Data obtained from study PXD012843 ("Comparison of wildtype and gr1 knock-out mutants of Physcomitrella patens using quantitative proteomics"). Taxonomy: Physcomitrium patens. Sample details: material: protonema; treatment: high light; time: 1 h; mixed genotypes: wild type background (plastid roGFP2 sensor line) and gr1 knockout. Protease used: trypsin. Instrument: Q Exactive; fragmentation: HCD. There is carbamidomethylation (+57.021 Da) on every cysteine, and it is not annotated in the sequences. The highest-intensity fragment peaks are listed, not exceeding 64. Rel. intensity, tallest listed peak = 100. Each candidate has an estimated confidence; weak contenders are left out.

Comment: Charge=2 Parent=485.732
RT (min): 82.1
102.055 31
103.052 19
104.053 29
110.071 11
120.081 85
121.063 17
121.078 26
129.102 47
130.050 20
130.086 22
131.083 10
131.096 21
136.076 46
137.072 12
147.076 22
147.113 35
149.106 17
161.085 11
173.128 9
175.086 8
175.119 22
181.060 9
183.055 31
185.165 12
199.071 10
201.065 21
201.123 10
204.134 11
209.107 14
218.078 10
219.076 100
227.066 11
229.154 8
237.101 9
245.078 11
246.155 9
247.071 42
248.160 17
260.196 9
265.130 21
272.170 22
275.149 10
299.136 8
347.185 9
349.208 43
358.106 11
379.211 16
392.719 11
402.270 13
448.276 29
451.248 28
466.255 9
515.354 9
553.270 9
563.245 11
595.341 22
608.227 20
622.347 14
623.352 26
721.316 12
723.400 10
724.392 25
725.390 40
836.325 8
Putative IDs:
- EDMFVTTK 99%
Formula: C42H67N9O15S
Calculated monoisotopic mass: 969.4477 Da
Matched intensity: 30%
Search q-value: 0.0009
Source protein: NADP-dependent oxidoreductase domain-containing protein (LOC112286665, A0A2K1L868)
Residues: 79-86
Species: Physcomitrium patens
Fragment assignments: 102.055 is a1, 104.053 is imm M, 120.081 is imm F, 129.102 is y1-H2O, 130.086 is y1-NH3, 147.113 is y1, 227.066 is b2-H2O, 245.078 is b2, 248.160 is y2, 349.208 is y3, 358.106 is b3-H2O, 448.276 is y4, 595.341 is y5